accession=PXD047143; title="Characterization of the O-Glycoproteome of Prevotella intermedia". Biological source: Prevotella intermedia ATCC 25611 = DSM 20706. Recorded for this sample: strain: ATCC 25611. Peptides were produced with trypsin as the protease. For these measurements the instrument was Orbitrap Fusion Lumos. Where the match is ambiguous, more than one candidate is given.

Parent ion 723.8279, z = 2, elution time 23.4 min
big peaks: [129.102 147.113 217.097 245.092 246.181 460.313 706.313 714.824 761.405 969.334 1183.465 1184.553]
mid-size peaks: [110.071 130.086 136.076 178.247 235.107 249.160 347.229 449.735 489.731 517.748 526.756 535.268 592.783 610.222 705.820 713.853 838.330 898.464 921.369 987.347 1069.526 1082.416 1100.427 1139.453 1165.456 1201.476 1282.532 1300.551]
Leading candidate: [Acetyl]-GYDGNHGEDITVK (favoured)
Explained peaks:
imm H: 110.071
y1-H2O+: 129.102
y1-NH3+: 130.086
imm Y: 136.076
y1+: 147.113
a2+: 235.107
b2-H2O+: 245.092
y2+: 246.181
y3+: 347.229
y8++: 449.735
y4+: 460.313
y10-NH3++: 526.756
y10++: 535.268
y11++: 592.783
precursor-H2O++: 714.824
y7+: 761.405
y8+: 898.464
b9-H2O+: 969.334
b9+: 987.347
y10+: 1069.526
b10-H2O+: 1082.416
b10+: 1100.427
b11-H2O+: 1183.465
y11+: 1184.553
b11+: 1201.476
b12-H2O+: 1282.532
b12+: 1300.551